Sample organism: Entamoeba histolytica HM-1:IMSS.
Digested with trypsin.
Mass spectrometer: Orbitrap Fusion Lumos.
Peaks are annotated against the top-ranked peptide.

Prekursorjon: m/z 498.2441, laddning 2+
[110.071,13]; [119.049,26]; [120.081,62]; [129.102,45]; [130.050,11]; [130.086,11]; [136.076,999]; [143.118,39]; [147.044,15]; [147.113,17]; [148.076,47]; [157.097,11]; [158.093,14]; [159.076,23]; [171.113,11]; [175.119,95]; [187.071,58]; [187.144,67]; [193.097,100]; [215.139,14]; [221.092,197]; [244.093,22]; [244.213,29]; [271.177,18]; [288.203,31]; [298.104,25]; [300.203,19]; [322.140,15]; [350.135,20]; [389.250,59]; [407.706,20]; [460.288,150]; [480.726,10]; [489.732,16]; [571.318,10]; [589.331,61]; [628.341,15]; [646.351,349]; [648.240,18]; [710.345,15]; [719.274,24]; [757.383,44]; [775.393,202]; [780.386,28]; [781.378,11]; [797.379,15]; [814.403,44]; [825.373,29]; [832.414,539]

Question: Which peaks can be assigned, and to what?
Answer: 136.076: Y immonium; 158.093: y1-NH3; 159.076: int GE-CO; 175.119: y1; 187.071: int GE; 187.144: int TL-CO; 193.097: a2; 215.139: int TL; 221.092: b2; 244.093: int GEG; 271.177: y2-NH3; 288.203: y2; 322.140: a3; 350.135: b3; 389.250: y3; 407.706: y8-H2O²⁺; 460.288: y4; 489.732: precursor-NH3²⁺; 571.318: y5-H2O; 589.331: y5; 628.341: y6-H2O; 646.351: y6; 757.383: y7-H2O; 775.393: y7; 814.403: y8-H2O; 832.414: y8

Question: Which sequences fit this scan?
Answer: YGEGEATLR
Reliability: very high

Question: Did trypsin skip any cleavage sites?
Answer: No, none.

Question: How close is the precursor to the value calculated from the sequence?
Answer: Computed m/z 498.2433, giving +1.7 ppm error.

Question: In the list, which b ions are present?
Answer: b2 and b3.